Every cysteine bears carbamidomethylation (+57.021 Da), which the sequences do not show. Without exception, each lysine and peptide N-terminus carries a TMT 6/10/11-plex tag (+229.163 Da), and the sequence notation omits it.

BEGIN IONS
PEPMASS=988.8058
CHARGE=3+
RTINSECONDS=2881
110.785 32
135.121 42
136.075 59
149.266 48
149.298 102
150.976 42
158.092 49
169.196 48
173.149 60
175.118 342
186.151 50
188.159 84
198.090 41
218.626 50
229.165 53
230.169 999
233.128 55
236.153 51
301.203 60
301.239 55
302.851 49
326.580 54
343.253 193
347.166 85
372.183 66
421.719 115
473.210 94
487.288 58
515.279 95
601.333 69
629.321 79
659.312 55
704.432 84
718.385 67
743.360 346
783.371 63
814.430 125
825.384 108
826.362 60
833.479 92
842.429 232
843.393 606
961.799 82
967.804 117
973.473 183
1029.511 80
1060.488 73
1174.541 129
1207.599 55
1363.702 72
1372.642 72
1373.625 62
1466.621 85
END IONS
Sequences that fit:
1. GNNNNVMSNYEAYKPSTGAM[Oxidation]GDR (strong)
Theoretical neutral mass: 2963.3907 Da
Share of listed intensity explained: 59%
Bond coverage: 10 of 22
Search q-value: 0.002
Protein: ATP-dependent RNA helicase DDX42 (Ddx42, Q810A7)
Protein positions: 674-696
Taxon: Mus musculus
Neutral mass: 2963.396 Da
Order not shown by the fragments: G1-N3, Y10-K14, P15-M20, G21-D22
Marked peaks:
136.075 → Y immonium
158.092 → y1-NH3
175.118 → y1
230.169 → cleaved tag
347.166 → y3
487.288 → a3
515.279 → b3
629.321 → b4
659.312 → y7-CH4SO
743.360 → b5
814.430 → a6
842.429 → b6
843.393 → y9-CH4SO
973.473 → b7
1029.511 → b14++
1060.488 → b8
1174.541 → b9

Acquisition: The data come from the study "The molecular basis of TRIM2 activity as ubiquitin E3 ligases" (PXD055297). The study's record names Homo sapiens and Mus musculus. Sample details: method: TMT isobaric labelling, high pH reversed-phase fractionation, nanoLC-MS/MS DDA; fraction: fraction 11. Protease for the digest: trypsin. Tandem mass spectra were obtained by HCD.